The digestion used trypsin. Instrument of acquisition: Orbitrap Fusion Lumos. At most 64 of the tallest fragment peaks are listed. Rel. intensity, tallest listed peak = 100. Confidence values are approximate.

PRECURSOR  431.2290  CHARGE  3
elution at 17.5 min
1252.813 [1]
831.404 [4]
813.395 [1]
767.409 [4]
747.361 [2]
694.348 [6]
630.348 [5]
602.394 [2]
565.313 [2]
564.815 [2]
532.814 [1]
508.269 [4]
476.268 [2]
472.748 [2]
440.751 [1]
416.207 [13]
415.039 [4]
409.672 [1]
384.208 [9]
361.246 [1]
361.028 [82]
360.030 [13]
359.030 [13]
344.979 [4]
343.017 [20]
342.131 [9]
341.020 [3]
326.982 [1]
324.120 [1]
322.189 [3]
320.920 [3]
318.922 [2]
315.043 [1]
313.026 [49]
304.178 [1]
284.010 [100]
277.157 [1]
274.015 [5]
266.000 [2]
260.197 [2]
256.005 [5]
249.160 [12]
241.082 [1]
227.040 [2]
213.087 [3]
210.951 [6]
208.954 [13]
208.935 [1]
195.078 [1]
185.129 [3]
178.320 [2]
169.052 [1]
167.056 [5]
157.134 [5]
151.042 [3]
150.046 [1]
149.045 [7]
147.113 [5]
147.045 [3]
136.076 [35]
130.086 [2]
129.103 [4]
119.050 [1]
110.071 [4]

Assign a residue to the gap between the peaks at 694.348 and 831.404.
Measured gap 137.056 versus residue mass 137.059: a match to histidine (H).

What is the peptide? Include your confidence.
1. YLAIHGM(ox)ETLK, probability 99%

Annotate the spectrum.
110.071 immonium H, 129.103 y1-H2O, 130.086 y1-NH3, 136.076 immonium Y, 147.113 y1, 249.160 a2, 260.197 y2, 277.157 b2, 361.246 y3, 384.208 y7-CH4SO²⁺, 416.207 y7²⁺, 440.751 y8-CH4SO²⁺, 472.748 y8²⁺, 476.268 y9-CH4SO²⁺, 508.269 y9²⁺, 532.814 y10-CH4SO²⁺, 564.815 y10²⁺, 565.313 y10²⁺ iso1, 630.348 y6-CH4SO, 694.348 y6, 767.409 y7-CH4SO, 813.395 y7-H2O, 831.404 y7

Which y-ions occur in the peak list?
y1, y2, y3, y6, y7, y8, y9 and y10.

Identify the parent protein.
Zinc finger protein 346 (ZNF346, Q9UL40), residues 104 to 114.

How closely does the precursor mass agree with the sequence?
The calculated m/z equals 431.2287; accordingly, the error equals +0.7 ppm.